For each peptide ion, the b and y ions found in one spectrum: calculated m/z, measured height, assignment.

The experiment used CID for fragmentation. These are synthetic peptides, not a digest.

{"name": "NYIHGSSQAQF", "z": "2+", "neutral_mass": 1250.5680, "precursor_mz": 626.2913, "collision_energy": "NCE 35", "peakList": [[278.114,5,"b2"],[294.145,9,"y2"],[365.182,4,"y3"],[391.198,3,"b3"],[431.196,1,"y8^2"],[444.204,4,"b8^2"],[479.723,12,"b9^2"],[493.241,2,"y4"],[528.257,4,"b4"],[543.752,100,"b10^2"],[569.270,2,"y10^2"],[580.273,3,"y5"],[585.278,1,"b5"],[667.305,1,"y6"],[672.310,6,"b6"],[724.326,2,"y7"],[759.342,3,"b7"],[861.385,5,"y8"],[887.401,16,"b8"],[958.438,20,"b9"],[974.469,6,"y9"],[1086.496,4,"b10"]]}

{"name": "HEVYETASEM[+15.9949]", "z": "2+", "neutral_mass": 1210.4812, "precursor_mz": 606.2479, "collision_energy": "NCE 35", "peakList": [[267.109,3,"b2"],[295.096,16,"y2"],[366.177,10,"b3"],[380.169,1,"b6^2"],[382.128,66,"y3"],[415.688,2,"b7^2"],[453.165,28,"y4"],[459.204,1,"b8^2"],[523.725,5,"b9^2"],[529.241,17,"b4"],[554.213,48,"y5"],[658.283,50,"b5"],[683.255,13,"y6"],[759.331,33,"b6"],[830.368,100,"b7"],[846.319,13,"y7"],[917.400,41,"b8"],[945.387,1,"y8"],[1046.443,87,"b9"],[1074.430,1,"y9"]]}

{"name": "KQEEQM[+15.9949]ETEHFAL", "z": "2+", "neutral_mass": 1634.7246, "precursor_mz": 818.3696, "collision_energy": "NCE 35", "peakList": [[257.161,2,"b2"],[350.207,1,"y3"],[359.182,1,"y6^2"],[386.203,2,"b3"],[460.195,1,"b7^2"],[487.266,7,"y4"],[497.221,3,"y8^2"],[515.246,6,"b4"],[561.250,1,"y9^2"],[575.240,2,"b9^2"],[616.309,6,"y5"],[643.770,28,"b10^2"],[690.293,5,"y11^2"],[717.304,61,"b11^2"],[717.357,61,"y6"],[752.822,100,"b12^2"],[754.322,24,"y12^2"],[790.340,14,"b6"],[846.399,4,"y7"],[919.383,5,"b7"],[993.435,6,"y8"],[1020.430,5,"b8"],[1121.493,3,"y9"],[1149.473,18,"b9"],[1250.536,3,"y10"],[1286.532,6,"b10"],[1379.578,3,"y11"],[1433.600,1,"b11"],[1504.637,1,"b12"],[1507.637,1,"y12"]]}

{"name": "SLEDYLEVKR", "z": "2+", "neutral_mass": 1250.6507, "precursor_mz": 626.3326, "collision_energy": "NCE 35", "peakList": [[175.119,1,"y1"],[201.123,19,"b2"],[303.214,17,"y2"],[330.166,9,"b3"],[402.282,39,"y3"],[404.240,12,"y6^2"],[445.193,27,"b4"],[461.753,25,"y7^2"],[526.275,100,"y8^2"],[531.325,66,"y4"],[582.817,21,"y9^2"],[608.256,26,"b5"],[644.409,72,"y5"],[721.340,7,"b6"],[807.472,98,"y6"],[850.383,11,"b7"],[922.499,73,"y7"],[949.451,9,"b8"],[1051.542,67,"y8"],[1077.546,2,"b9"],[1164.626,1,"y9"]]}

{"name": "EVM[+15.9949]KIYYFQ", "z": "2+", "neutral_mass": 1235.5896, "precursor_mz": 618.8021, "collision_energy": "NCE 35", "peakList": [[229.118,6,"b2"],[294.145,43,"y2"],[309.170,1,"b5^2"],[376.154,8,"b3"],[431.229,3,"y6^2"],[457.208,100,"y3"],[472.233,8,"b7^2"],[504.249,16,"b4"],[545.768,33,"b8^2"],[617.333,1,"b5"],[620.271,1,"y4"],[733.356,6,"y5"],[780.396,66,"b6"],[861.451,16,"y6"],[943.459,47,"b7"],[1008.486,19,"y7"],[1090.528,56,"b8"],[1107.554,6,"y8"]]}

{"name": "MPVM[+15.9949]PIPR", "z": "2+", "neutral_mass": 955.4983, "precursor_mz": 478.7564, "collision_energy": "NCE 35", "peakList": [[175.119,6,"y1"],[229.101,4,"b2"],[272.172,12,"y2"],[315.176,4,"y5^2"],[328.169,25,"b3"],[364.710,10,"y6^2"],[385.256,2,"y3"],[413.236,100,"y7^2"],[482.309,56,"y4"],[572.257,1,"b5"],[629.344,37,"y5"],[685.341,5,"b6"],[728.412,25,"y6"],[782.394,3,"b7"],[825.465,25,"y7"]]}

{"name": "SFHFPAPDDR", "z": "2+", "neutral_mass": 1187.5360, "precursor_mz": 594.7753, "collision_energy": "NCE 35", "peakList": [[175.119,6,"y1"],[235.108,8,"b2"],[287.135,1,"y5^2"],[290.146,22,"y2"],[308.648,1,"b5^2"],[335.661,1,"y6^2"],[344.166,4,"b6^2"],[372.167,27,"b3"],[405.173,2,"y3"],[409.196,6,"y7^2"],[450.206,7,"b8^2"],[477.725,57,"y8^2"],[502.226,18,"y4"],[519.235,53,"b4"],[551.259,15,"y9^2"],[573.263,27,"y5"],[616.288,4,"b5"],[670.315,100,"y6"],[687.325,9,"b6"],[784.378,2,"b7"],[817.384,35,"y7"],[899.405,20,"b8"],[954.443,10,"y8"],[1014.432,8,"b9"]]}

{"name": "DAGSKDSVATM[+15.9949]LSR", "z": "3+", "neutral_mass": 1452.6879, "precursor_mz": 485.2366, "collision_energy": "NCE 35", "peakList": [[175.119,5,"y1"],[187.071,12,"b2"],[188.121,1,"y3^2"],[230.114,1,"b5^2"],[244.093,5,"b3"],[261.639,4,"y4^2"],[262.151,22,"y2"],[287.627,1,"b6^2"],[312.163,36,"y5^2"],[331.125,4,"b4"],[331.143,4,"b7^2"],[347.681,45,"y6^2"],[375.235,21,"y3"],[380.677,14,"b8^2"],[397.215,1,"y7^2"],[416.196,22,"b9^2"],[440.731,1,"y8^2"],[459.220,8,"b5"],[466.720,25,"b10^2"],[498.245,2,"y9^2"],[522.270,23,"y4"],[540.237,15,"b11^2"],[562.292,4,"y10^2"],[574.247,4,"b6"],[596.779,29,"b12^2"],[605.808,11,"y11^2"],[623.318,30,"y5"],[634.319,100,"y12^2"],[640.295,16,"b13^2"],[661.279,8,"b7"],[669.838,5,"y13^2"],[694.355,19,"y6"],[760.347,30,"b8"],[793.424,1,"y7"],[831.384,15,"b9"],[880.456,1,"y8"],[932.432,1,"b10"],[995.483,1,"y9"],[1079.467,1,"b11"]]}